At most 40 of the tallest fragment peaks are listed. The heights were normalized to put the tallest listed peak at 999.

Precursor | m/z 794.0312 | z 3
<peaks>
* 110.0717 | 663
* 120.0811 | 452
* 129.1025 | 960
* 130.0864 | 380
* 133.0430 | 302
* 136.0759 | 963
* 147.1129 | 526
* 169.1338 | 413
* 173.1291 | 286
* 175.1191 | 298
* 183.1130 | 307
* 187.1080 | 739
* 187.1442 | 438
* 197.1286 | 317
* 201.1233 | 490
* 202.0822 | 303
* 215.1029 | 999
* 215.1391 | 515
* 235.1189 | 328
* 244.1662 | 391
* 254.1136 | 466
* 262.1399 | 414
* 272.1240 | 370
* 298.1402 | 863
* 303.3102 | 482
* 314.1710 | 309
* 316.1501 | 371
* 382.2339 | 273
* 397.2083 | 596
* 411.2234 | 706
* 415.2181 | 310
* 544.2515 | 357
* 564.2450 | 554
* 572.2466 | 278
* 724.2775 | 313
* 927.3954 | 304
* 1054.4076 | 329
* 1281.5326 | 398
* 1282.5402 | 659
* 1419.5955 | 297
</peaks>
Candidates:
1. VDVTLPSSYHGAVC[Carbamidomethyl]GLC[Carbamidomethyl]GNMDK 90%
PTMs: carbamidomethylation on C14 and carbamidomethylation on C17
Precursor error: +2.5 ppm
Share of listed intensity explained: 72%
Bonds covered: 10 of 21
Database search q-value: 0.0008
Protein's organism: Mus musculus
Measured neutral mass: 2379.072 Da
Order not fixed by the main ion series: V1-D2, L5-H10, G11-V13, C14-L16, N19-M20
Annotation:
mz,ion
110.0717,immonium H
129.1025,y1-H2O
130.0864,y1-NH3
133.0430,immonium C(cam)
136.0759,immonium Y
147.1129,y1
173.1291,int(VT-CO)
183.1130,int(VT-H2O)
187.1080,a2
187.1442,int(TL-CO)
197.1286,int(TL-H2O)
201.1233,int(VT)
215.1029,b2
215.1391,int(TL)
254.1136,y4++
262.1399,y2
272.1240,int(PSS)
298.1402,int(DVT-H2O)
314.1710,b3
316.1501,int(DVT)
397.2083,b4-H2O
415.2181,b4
564.2450,y5
572.2466,int(PSSYH)
724.2775,y6
1054.4076,y9
1281.5326,y12

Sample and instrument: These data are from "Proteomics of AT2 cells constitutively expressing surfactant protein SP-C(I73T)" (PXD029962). Taxonomy: Mus musculus. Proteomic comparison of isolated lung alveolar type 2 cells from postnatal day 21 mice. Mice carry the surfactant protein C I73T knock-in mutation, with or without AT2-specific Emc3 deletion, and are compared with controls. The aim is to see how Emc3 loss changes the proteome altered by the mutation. Recorded for this sample: strain: C57BL/6J; material: isolated lung alveolar type 2 cells; genotype: Sftpc I73T knock-in (I73T/CreERT). The digesting enzyme was trypsin. Precursors were fragmented using HCD; instrument: Q Exactive HF.